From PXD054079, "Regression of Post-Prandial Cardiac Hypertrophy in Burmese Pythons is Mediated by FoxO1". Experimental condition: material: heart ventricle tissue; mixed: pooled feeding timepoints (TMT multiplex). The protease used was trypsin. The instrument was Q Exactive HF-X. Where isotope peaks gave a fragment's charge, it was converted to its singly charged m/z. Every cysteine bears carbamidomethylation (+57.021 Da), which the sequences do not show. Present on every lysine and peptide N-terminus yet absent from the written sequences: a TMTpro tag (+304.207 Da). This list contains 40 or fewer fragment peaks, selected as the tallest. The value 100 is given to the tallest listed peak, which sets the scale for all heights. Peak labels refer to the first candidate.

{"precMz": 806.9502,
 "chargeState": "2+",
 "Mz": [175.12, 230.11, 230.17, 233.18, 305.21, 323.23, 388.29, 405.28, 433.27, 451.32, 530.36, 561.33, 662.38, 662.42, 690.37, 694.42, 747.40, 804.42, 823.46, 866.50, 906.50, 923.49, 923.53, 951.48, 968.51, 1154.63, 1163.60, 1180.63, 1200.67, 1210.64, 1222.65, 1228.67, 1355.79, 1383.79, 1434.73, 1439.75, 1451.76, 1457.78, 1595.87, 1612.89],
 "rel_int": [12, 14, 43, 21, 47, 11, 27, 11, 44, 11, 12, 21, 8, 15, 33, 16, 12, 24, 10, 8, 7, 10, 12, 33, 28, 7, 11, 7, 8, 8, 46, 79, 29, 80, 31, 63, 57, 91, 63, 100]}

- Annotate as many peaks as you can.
  230.11 = y2, 305.21 = whole tag, 405.28 = a1, 433.27 = b1, 561.33 = b2, 662.38 = a3, 662.42 = y3, 690.37 = b3, 694.42 = internal-GGFK, 747.40 = b4, 804.42 = b5, 866.50 = y5, 906.50 = y6-NH3, 923.49 = a6, 923.53 = y6, 951.48 = b6, 1163.60 = y8-NH3, 1180.63 = y8, 1355.79 = a7, 1383.79 = b7, 1612.89 = parent

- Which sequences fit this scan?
  QQEGGFKPN
Confidence: almost certain

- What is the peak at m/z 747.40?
  m/z 747.40 corresponds to b4, i.e. the first 4 residues (QQEG), charge 1+.